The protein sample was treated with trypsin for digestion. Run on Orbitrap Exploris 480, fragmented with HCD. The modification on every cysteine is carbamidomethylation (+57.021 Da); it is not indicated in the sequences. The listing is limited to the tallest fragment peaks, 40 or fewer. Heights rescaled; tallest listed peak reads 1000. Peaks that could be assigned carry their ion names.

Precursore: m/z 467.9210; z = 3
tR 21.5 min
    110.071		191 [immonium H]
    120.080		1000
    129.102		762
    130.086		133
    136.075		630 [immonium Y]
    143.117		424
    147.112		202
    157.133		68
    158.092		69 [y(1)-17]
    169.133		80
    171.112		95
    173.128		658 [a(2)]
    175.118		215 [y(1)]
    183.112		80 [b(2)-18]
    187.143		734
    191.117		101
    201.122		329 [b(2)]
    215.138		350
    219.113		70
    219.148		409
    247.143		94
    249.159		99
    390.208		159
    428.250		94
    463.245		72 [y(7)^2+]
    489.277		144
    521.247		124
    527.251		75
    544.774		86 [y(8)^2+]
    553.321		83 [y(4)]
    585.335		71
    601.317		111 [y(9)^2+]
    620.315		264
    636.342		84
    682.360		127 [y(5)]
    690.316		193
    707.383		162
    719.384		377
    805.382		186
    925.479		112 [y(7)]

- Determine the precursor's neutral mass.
  From (m/z − 1.00728) × 3 we get 1400.741 Da.

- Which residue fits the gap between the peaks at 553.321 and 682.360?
  A residue mass of 129.043, that of glutamate (E), matches the observed gap of 129.039.

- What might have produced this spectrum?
  #1 SILYDKELQHR (99%)

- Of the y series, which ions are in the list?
  y1, y4, y5, y7, y8 and y9.

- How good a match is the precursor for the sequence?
  Error in ppm: 0.0 (calculated m/z 467.9210).